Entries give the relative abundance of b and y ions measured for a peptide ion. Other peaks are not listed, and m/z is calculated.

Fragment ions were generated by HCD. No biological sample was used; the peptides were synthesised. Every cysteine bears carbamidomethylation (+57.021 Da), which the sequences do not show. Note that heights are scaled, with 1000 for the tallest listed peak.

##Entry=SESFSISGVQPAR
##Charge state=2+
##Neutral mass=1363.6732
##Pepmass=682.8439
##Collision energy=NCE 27
#m/z (Th)	Int.	Annotation
175.119	32	y1
217.082	221	b2
246.156	8	y2
304.114	161	b3
343.209	328	y3
357.698	5	y7²⁺
414.240	10	y8²⁺
451.182	43	b4
457.756	10	y9²⁺
471.267	205	y4
531.291	26	y10²⁺
538.214	63	b5
570.336	69	y5
574.807	35	y11²⁺
627.357	395	y6
651.298	29	b6
714.389	1000	y7
738.330	21	b7
795.352	7	b8
827.473	278	y8
894.420	15	b9
914.505	456	y9
1022.479	13	b10
1061.574	107	y10
1119.532	2	b11
1148.606	166	y11
1190.569	3	b12

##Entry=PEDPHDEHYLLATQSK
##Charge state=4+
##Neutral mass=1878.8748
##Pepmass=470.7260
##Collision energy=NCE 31
#m/z (Th)	Int.	Annotation
147.113	73	y1
227.103	147	b2
232.129	11	y4²⁺
234.145	133	y2
267.648	12	y5²⁺
319.795	16	b8³⁺
342.130	1000	b3
346.138	12	b6²⁺
362.203	72	y3
374.149	42	b9³⁺
410.659	14	b7²⁺
411.844	14	b10³⁺
449.539	11	b11³⁺
462.263	20	y8²⁺
463.251	269	y4
479.188	692	b8²⁺
481.241	63	y12³⁺
506.900	13	b13³⁺
513.591	300	y13³⁺
534.288	477	y5
551.934	15	y14³⁺
560.720	358	b9²⁺
617.262	189	b10²⁺
647.372	546	y6
652.828	70	y11²⁺
673.804	31	b11²⁺
691.268	25	b6
709.323	18	b12²⁺
721.357	94	y12²⁺
760.456	173	y7
820.311	48	b7
923.520	50	y8
957.370	68	b8

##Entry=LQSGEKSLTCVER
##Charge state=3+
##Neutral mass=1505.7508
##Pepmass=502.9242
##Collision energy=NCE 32
#m/z (Th)	Int.	Annotation
175.119	277	y1
242.150	282	b2
304.162	50	y2
329.182	42	b3
332.658	16	y5²⁺
403.230	70	y3
432.716	16	y7²⁺
496.763	161	y8²⁺
552.771	25	b10²⁺
561.285	62	y9²⁺
563.261	177	y4
589.795	106	y10²⁺
602.306	48	b11²⁺
633.311	1000	y11²⁺
664.308	222	y5
666.827	26	b12²⁺
697.341	177	y12²⁺
777.392	112	y6
864.424	258	y7
992.519	47	y8

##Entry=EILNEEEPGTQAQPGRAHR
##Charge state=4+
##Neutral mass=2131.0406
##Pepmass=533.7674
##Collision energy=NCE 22
#m/z (Th)	Int.	Annotation
175.119	14	y1
243.134	63	b2
340.853	13	y9³⁺
347.199	24	y6²⁺
356.218	16	b3
374.536	43	y10³⁺
411.228	29	y7²⁺
425.894	1000	y12³⁺
446.747	127	y8²⁺
468.908	21	y13³⁺
470.261	23	b4
510.776	216	y9²⁺
561.300	94	y10²⁺
589.810	151	y11²⁺
592.951	56	y16³⁺
599.304	80	b5
630.645	52	y17³⁺
638.337	647	y12²⁺
668.340	28	y18³⁺
702.858	35	y13²⁺
728.346	102	b6
767.379	18	y14²⁺
857.389	95	b7

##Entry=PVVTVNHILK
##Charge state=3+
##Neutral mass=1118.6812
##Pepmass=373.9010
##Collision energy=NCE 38
#m/z (Th)	Int.	Annotation
147.113	726	y1
197.128	1000	b2
260.197	345	y2
296.197	385	b3
373.281	212	y3
374.211	409	b7²⁺
397.245	213	b4
412.753	56	y7²⁺
496.313	62	b5
510.340	238	y4
610.356	59	b6
624.383	297	y5
723.451	163	y6
824.499	287	y7

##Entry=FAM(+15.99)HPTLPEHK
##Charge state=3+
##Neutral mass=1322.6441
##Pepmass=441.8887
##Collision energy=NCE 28
#m/z (Th)	Int.	Annotation
147.113	214	y1
219.113	190	b2
252.107	48	b4²⁺
255.637	128	y4²⁺
284.172	310	y2
351.157	144	b6²⁺
366.148	88	b3
407.699	30	b7²⁺
411.229	420	y7²⁺
413.214	51	y3
479.759	239	y8²⁺
503.207	156	b4
510.267	607	y4
553.277	458	y9²⁺
588.795	1000	y10²⁺
623.351	191	y5
701.308	96	b6
724.399	104	y6
814.392	78	b7
821.452	453	y7
958.510	38	y8
1040.487	43	b9

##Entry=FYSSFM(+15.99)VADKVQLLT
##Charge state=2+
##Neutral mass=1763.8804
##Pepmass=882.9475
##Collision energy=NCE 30
#m/z (Th)	Int.	Annotation
120.066	102	y1
233.150	441	y2
311.139	1000	b2
346.234	48	y3
398.171	327	b3
474.292	76	y4
485.203	85	b4
567.315	84	y10²⁺
596.771	107	b10²⁺
646.305	88	b11²⁺
701.456	80	y6
710.334	215	b12²⁺
766.876	86	b13²⁺
779.307	123	b6
816.483	105	y7
878.375	175	b7
887.520	199	y8
949.412	101	b8
986.588	110	y9
1064.439	114	b9
1133.623	122	y10
1192.534	109	b10
1280.692	47	y11
1291.603	236	b11
1367.724	43	y12
1419.661	199	b12
1454.756	61	y13
1532.745	76	b13